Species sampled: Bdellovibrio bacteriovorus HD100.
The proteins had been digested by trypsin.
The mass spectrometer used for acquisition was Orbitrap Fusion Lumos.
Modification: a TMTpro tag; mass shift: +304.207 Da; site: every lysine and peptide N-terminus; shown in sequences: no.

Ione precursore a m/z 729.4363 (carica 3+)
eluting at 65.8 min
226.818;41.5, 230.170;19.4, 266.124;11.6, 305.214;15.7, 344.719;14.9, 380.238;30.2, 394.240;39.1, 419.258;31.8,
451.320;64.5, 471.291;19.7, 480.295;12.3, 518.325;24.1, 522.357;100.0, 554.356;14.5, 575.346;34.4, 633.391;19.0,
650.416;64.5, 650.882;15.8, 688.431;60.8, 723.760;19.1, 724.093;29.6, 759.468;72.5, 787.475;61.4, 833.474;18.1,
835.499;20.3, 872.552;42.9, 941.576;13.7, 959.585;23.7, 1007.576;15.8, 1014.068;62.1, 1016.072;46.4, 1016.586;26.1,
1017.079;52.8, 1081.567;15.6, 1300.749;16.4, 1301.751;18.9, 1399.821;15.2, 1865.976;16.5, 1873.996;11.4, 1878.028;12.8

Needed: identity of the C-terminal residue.
Lysine, i.e. K.

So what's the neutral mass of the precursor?
2185.287 Da, obtained as 3 × (m/z − 1.00728).

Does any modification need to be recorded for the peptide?
No, nothing to report.

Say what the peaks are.
y1 = 451.320, y2 = 522.357, y3 = 650.416, y4 = 787.475, y4(2+) = 394.240, b1 = 419.258, b2 = 518.325, b3 = 575.346, b4 = 688.431, b5 = 759.468, b6 = 872.552, b7 = 959.585, b10 = 1300.749, b11 = 1399.821, y3-NH3 = 633.391, b7-H2O = 941.576, precursor-NH3(3+) = 723.760, internal HQ = 266.124, tag ion = 305.214, precursor-NH3(3+) M+1 = 724.093, b10 M+1 = 1301.751

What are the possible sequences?
NVGIAISLNNVHQAK [confident]

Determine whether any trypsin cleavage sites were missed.
It has none.